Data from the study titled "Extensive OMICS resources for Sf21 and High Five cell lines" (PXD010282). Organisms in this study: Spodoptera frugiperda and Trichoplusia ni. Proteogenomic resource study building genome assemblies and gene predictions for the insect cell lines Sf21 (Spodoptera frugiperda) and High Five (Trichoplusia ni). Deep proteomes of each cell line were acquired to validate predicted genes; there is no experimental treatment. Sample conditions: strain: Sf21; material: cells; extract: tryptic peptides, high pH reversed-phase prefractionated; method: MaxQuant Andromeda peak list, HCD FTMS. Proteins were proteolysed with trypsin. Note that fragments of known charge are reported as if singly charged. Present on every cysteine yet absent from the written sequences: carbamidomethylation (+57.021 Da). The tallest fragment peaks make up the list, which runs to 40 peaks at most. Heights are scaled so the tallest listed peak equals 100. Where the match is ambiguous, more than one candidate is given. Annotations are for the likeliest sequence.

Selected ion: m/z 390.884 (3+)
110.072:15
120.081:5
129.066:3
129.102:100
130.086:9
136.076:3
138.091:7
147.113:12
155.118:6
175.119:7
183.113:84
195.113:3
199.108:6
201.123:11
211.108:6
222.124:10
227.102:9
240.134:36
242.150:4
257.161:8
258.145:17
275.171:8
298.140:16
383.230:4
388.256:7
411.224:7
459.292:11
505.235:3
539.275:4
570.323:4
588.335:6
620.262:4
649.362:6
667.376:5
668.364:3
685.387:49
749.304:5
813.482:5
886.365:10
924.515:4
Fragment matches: y1-H2O 129.102, y1-NH3 130.086, y2 2+ 138.091, y1 147.113, a2 201.123, b2-H2O 211.108, y2-H2O 257.161, y2-NH3 258.145, y2 275.171, int PEA 298.140, y3 388.256, int PEAL 411.224, y4 459.292, y5-H2O 570.323, y5 588.335, y6-H2O 667.376, y6-NH3 668.364, y6 685.387, y7 813.482, y8-H2O 924.515
Peptide: EVEKPEALQK
Match confidence: high, 99%
Modifications: none; Formula: C51H87N13O18; Explained intensity: 56%; Bonds covered: 7 of 9; Observed mass: 1169.630 Da; Order taken from the database: E1-E3